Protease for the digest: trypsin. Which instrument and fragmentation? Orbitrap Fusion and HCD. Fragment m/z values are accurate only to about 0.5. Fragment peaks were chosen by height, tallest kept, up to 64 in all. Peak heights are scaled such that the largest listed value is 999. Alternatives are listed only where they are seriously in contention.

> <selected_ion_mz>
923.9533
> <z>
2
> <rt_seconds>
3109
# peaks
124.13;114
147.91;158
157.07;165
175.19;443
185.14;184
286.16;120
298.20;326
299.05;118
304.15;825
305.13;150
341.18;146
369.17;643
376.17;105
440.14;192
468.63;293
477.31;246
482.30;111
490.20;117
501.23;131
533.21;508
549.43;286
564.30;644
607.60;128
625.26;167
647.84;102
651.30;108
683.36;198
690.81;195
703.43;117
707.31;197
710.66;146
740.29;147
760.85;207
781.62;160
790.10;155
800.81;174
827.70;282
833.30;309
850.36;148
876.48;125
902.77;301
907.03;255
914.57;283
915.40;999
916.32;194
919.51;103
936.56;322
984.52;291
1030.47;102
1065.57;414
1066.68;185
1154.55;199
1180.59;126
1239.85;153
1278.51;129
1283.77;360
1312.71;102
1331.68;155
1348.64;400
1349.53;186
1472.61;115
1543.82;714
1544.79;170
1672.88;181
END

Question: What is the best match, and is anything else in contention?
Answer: ALLAIANDESREMEER (99%)

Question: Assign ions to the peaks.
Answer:
157.07  a2 or y1-H2O
175.19  y1
185.14  b2
286.16  y2-H2O
298.20  b3
304.15  y2
341.18  a4
369.17  b4
482.30  b5
533.21  y8 2+
564.30  y4
647.84  y10 2+
683.36  y11 2+
915.40  parent-H2O 2+
919.51  y7-NH3
936.56  y7
1065.57  y8
1066.68  y8 isotope
1154.55  b11
1180.59  y9
1283.77  b12
1348.64  y11-NH3
1349.53  y11-NH3 isotope
1543.82  b14
1544.79  b14 isotope
1672.88  b15

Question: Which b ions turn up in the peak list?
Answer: b2, b3, b4, b5, b11, b12, b14 and b15.

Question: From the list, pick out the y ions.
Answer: y1, y2, y4, y7, y8, y9, y10 and y11.

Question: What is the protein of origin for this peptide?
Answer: Small ribosomal subunit protein uS14 (rpsN, A9W4S7), residues 26 to 41.